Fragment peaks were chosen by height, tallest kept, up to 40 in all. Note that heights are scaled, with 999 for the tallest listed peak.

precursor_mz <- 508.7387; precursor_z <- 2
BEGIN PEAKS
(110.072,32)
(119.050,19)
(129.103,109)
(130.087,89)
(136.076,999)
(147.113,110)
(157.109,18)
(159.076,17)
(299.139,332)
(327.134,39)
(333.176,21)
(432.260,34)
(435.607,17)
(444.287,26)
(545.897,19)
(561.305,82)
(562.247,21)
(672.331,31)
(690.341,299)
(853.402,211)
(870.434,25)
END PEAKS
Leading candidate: YYEEREK
Conf.: 99%
Modified residues: none | Chemical formula: C45H65N11O16 | Matched intensity: 92% | Backbone bonds with an ion: 5 of 6 | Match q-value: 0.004 | Protein's organism: Bacillus subtilis
Peak identities:
129.103 → y1-H2O+
130.087 → y1-NH3+
136.076 → imm. Y
147.113 → y1+
299.139 → a2+
327.134 → b2+
432.260 → y3+
561.305 → y4+
672.331 → y5-H2O+
690.341 → y5+
853.402 → y6+

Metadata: The biological source of the sample is Bacillus subtilis subsp. subtilis str. 168. The sample: strain: 168. Proteins were proteolysed with trypsin. These spectra were measured on Q Exactive.